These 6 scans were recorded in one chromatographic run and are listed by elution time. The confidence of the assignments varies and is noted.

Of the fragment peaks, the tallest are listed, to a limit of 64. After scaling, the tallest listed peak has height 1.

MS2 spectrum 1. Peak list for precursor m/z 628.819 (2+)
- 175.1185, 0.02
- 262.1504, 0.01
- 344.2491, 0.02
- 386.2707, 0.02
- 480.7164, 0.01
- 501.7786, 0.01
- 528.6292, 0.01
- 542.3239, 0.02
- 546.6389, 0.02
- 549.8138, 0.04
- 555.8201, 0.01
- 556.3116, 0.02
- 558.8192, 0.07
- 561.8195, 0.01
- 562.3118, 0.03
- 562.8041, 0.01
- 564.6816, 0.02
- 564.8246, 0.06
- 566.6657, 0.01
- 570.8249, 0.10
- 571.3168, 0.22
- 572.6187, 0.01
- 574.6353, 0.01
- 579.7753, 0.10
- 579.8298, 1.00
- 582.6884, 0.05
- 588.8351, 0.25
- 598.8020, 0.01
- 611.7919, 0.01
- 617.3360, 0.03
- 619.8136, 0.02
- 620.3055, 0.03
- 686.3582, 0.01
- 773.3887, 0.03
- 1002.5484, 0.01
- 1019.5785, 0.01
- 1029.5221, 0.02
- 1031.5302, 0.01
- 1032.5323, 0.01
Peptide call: [TMT6plex]-RSS[Phospho]NLQSR [0.80]; else [TMT6plex]-RS[Phospho]SNLQSR [0.15]
These differ only in where the modification sits.
Explained peaks (top candidate):
y1: 175.1185
y2: 262.1504
b1: 386.2707
b3-H3PO4: 542.3239
p-H3PO4 2+: 579.8298
y5: 617.3360
p-H2O 2+: 619.8136
p-NH3 2+: 620.3055
y6-H3PO4: 686.3582
y7-H3PO4: 773.3887

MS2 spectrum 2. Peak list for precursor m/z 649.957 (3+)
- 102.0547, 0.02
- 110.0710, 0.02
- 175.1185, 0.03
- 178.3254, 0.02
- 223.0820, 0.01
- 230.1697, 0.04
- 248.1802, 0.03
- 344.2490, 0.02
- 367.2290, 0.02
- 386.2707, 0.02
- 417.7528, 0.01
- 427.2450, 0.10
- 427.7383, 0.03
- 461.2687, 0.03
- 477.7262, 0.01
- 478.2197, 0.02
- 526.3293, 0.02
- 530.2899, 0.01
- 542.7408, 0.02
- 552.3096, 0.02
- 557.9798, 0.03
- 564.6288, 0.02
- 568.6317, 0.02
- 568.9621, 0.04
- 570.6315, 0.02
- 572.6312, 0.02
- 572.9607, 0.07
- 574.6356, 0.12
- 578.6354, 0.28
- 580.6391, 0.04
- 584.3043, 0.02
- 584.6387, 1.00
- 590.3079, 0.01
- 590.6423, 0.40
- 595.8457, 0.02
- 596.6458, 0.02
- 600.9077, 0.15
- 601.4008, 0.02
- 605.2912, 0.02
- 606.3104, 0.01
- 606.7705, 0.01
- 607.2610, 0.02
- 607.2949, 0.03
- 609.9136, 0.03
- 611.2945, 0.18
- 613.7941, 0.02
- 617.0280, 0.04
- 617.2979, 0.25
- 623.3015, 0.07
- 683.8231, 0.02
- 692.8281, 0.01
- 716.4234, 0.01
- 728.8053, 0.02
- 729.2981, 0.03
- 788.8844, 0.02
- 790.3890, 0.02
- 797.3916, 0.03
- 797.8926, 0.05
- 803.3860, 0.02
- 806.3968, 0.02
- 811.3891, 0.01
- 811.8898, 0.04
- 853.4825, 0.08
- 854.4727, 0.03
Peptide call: [TMT6plex]-RAS[Phospho]C[Methylthio]S[Phospho]SSTGGSK[TMT6plex]R [0.35]; else [TMT6plex]-RAS[Phospho]C[Methylthio]SS[Phospho]STGGSK[TMT6plex]R [0.35]; else [TMT6plex]-RASC[Methylthio]S[Phospho]S[Phospho]STGGSK[TMT6plex]R [0.05]; else [TMT6plex]-RAS[Phospho]C[Methylthio]SSS[Phospho]TGGSK[TMT6plex]R [0.05]; else another sequence or form [0.20]
These differ only in where the modification sits.
Explained peaks (top candidate):
y1: 175.1185
intact tag: 230.1697
y5 2+: 367.2290
b1: 386.2707
y6 2+: 417.7528
y7 2+: 461.2687
b3-H3PO4: 526.3293
y3-H2O: 601.4008
y10-H3PO4 2+: 613.7941
p-H3PO4 3+: 617.2979
y5-NH3: 716.4234

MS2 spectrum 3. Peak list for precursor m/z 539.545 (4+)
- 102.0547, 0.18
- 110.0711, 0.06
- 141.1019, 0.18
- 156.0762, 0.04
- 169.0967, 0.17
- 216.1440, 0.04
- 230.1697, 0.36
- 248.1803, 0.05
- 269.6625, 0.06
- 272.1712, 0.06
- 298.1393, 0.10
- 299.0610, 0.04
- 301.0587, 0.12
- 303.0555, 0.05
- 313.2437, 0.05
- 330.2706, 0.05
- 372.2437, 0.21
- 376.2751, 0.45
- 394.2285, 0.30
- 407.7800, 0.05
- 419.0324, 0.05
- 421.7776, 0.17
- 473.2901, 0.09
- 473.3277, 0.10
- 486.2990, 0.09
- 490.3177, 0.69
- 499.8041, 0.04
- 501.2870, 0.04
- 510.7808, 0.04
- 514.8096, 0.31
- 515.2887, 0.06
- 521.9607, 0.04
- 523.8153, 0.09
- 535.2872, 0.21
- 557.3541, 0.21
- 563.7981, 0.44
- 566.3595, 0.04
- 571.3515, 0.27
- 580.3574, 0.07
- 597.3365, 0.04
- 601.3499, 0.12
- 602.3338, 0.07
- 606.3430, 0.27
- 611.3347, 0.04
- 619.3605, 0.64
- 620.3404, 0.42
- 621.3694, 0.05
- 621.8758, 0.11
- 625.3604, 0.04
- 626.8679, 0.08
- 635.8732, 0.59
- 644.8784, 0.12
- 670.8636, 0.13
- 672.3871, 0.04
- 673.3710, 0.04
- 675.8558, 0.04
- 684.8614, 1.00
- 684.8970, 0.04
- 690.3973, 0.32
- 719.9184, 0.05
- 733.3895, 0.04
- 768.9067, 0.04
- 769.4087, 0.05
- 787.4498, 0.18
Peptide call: [TMT6plex]-K[TMT6plex]SS[Phospho]VEGLEPAENK[TMT6plex] [0.70]; else [TMT6plex]-K[TMT6plex]S[Phospho]SVEGLEPAENK[TMT6plex] [0.25]
These differ only in where the modification sits.
Explained peaks (top candidate):
E immonium: 102.0547
internal PA-CO: 141.1019
internal PA: 169.0967
intact tag: 230.1697
internal EPA: 298.1393
b3-H3PO4 2+: 372.2437
y1: 376.2751
y5 2+: 394.2285
b4-H3PO4 2+: 421.7776
y2-NH3: 473.2901
b5-H3PO4 2+: 486.2990
y2: 490.3177
b6-H3PO4 2+: 514.8096
y7 2+: 515.2887
b5 2+: 535.2872
b6 2+: 563.7981
b7-H3PO4 2+: 571.3515
y3-H2O: 601.3499
y3-NH3: 602.3338
b7-H2O 2+: 611.3347
y3: 619.3605
b7 2+: 620.3404
b8-H3PO4 2+: 635.8732
y4-H2O: 672.3871
y4-NH3: 673.3710
b8-H2O 2+: 675.8558
b8 2+: 684.8614
y4: 690.3973
b10-H3PO4 2+: 719.9184
b9 2+: 733.3895
b10 2+: 768.9067
b10 2+ isotope: 769.4087
y5: 787.4498

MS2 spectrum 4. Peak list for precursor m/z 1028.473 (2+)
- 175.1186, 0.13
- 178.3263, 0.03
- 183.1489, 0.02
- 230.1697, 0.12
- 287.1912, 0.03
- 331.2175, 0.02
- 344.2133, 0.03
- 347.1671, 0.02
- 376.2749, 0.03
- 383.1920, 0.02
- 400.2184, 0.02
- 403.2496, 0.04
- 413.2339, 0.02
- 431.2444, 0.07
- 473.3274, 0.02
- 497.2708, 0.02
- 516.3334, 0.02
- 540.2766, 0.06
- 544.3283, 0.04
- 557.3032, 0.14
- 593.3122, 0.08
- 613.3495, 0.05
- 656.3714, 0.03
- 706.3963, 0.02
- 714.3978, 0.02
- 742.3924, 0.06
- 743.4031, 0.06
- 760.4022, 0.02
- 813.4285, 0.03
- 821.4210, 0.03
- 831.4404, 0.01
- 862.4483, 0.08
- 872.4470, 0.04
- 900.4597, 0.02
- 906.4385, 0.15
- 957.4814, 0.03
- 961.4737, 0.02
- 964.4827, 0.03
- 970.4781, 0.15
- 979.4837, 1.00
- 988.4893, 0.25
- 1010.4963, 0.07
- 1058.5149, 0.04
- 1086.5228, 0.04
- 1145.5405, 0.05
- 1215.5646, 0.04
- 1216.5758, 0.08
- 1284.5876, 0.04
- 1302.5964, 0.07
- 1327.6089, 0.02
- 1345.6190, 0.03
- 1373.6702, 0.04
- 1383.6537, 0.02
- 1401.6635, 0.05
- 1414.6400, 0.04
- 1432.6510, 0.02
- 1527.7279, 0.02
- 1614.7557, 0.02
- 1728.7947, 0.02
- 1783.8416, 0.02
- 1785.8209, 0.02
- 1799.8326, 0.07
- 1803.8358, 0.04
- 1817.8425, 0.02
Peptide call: [TMT6plex]-GGSIS[Phospho]EASGEESVPLGDR [0.99]
Elemental formula: C78[13C]4H136N22[15N]O36P; Calculated mass: 2054.9360 Da; Backbone bonds with an ion: 14 of 17
Explained peaks:
y1: 175.1186
intact tag: 230.1697
b1: 287.1912
b2: 344.2133
y3: 347.1671
internal PLGD: 383.1920
a3: 403.2496
b3-H2O: 413.2339
b3: 431.2444
a4: 516.3334
y5-NH3: 540.2766
b4: 544.3283
y5: 557.3032
b5-H3PO4: 613.3495
y6: 656.3714
b6-H3PO4: 742.3924
y7: 743.4031
b7-H3PO4: 813.4285
y8: 872.4470
b8-H3PO4: 900.4597
b9-H3PO4: 957.4814
p-H3PO4 2+: 979.4837
y10: 1058.5149
b10-H3PO4: 1086.5228
y11: 1145.5405
b11-H3PO4: 1215.5646
y12: 1216.5758
b12-H3PO4: 1302.5964
y13-H2O: 1327.6089
y13: 1345.6190
b13-H3PO4: 1401.6635
y14-H3PO4: 1414.6400
y15-H3PO4: 1527.7279
y16-H3PO4: 1614.7557
b17-H3PO4: 1783.8416

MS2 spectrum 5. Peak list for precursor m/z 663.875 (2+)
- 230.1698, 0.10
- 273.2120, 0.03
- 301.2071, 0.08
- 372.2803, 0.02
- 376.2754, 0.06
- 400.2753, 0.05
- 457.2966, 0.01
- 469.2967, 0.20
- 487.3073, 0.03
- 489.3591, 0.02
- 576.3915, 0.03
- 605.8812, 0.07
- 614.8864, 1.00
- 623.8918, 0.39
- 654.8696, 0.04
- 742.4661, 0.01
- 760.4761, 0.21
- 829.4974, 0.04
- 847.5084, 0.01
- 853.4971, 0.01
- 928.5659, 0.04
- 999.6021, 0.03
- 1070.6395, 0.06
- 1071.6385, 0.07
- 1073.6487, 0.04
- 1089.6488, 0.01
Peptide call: [TMT6plex]-AVS[Phospho]PSSLK[TMT6plex] [0.98]
Elemental formula: C50[13C]8H102N11[15N]2O19P; Calculated mass: 1325.7362 Da; Backbone bonds with an ion: 6 of 7
Explained peaks:
intact tag: 230.1698
a1: 273.2120
b1: 301.2071
a2: 372.2803
y1: 376.2754
b2: 400.2753
b3-H3PO4: 469.2967
y2: 489.3591
y3: 576.3915
p-H3PO4 2+: 614.8864
p-H2O 2+: 654.8696
y5-H2O: 742.4661
y5: 760.4761
y6-H3PO4: 829.4974
b7-H3PO4: 853.4971
y7-H3PO4: 928.5659

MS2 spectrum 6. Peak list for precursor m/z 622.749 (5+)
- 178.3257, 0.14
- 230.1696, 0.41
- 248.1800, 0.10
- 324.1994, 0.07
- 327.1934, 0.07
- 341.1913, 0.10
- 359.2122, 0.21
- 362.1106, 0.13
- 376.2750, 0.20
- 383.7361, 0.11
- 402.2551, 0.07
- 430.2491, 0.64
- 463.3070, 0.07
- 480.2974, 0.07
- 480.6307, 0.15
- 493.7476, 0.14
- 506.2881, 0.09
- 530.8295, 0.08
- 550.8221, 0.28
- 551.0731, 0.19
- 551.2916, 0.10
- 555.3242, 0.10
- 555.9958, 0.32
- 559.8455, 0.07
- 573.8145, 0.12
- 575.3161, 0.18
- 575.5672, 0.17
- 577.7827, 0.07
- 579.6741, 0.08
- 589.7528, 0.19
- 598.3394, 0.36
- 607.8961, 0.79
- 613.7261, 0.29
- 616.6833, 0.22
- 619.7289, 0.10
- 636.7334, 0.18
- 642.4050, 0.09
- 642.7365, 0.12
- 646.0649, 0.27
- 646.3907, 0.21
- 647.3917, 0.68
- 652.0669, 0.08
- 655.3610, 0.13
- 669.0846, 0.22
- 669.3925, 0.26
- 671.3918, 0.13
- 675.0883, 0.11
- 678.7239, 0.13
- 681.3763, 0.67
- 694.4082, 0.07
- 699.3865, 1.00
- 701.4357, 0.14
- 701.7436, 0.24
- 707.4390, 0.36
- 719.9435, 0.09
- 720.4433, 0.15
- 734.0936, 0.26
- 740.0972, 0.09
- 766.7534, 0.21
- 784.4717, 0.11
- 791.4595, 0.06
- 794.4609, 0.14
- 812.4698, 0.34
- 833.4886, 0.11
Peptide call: [TMT6plex]-EAPATLPPS[Phospho]PTK[TMT6plex]S[Phospho]PK[TMT6plex]IPSSK[TMT6plex] [0.85]; else [TMT6plex]-EAPATLPPSPT[Phospho]K[TMT6plex]S[Phospho]PK[TMT6plex]IPSSK[TMT6plex] [0.10]
These differ only in where the modification sits.
Elemental formula: C123[13C]16H235N27[15N]4O43P2; Calculated mass: 3108.7048 Da; Backbone bonds with an ion: 10 of 19
Explained peaks (top candidate):
intact tag: 230.1696
y4 2+: 324.1994
b1: 359.2122
internal PPS[Phospho]: 362.1106
y1: 376.2750
a2: 402.2551
b2: 430.2491
y2: 463.3070
b4: 598.3394
y7 2+: 607.8961
y8-H3PO4 2+: 642.4050
y11 3+: 646.3907
y4: 647.3917
a5: 671.3918
b5-H2O: 681.3763
b5: 699.3865
y14 3+: 766.7534
a6: 784.4717
b6-H2O: 794.4609
b6: 812.4698

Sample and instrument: Taxon: Mus musculus. Recorded for this sample: strain: C57BL/6J; material: quadriceps muscle; extract: TiO2 phosphopeptide enrichment (acetyl-lysine flow-through); sex: female; mixed groups: young, aged, aged + Corylin, pooled reference. The sample was digested using trypsin. The peptides were measured on Orbitrap Fusion Lumos.